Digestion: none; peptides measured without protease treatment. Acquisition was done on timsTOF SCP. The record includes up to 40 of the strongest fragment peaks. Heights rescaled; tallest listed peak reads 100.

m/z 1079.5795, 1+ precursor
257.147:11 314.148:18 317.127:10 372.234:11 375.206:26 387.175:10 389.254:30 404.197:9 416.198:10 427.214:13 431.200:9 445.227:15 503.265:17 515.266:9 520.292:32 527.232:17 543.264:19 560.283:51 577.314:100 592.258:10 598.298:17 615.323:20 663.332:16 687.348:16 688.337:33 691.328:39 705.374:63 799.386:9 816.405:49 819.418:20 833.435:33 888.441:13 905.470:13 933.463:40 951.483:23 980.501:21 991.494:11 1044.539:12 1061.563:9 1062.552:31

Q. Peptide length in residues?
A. Length: 9 residues.

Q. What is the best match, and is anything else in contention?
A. VFQQGMKNK, 99%

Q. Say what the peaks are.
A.
int(QQG) 314.148
int(QGM) 317.127
b3 375.206
y3 389.254
int(FQQ) 404.197
int(QGMK) 445.227
b4 503.265
y4 520.292
b5-NH3 543.264
b5 560.283
y5 577.314
a6 663.332
y6-NH3 688.337
b6 691.328
y6 705.374
y7-NH3 816.405
b7 819.418
y7 833.435
a8 905.470
b8 933.463
y8 980.501
p-H2O 1061.563
p-NH3 1062.552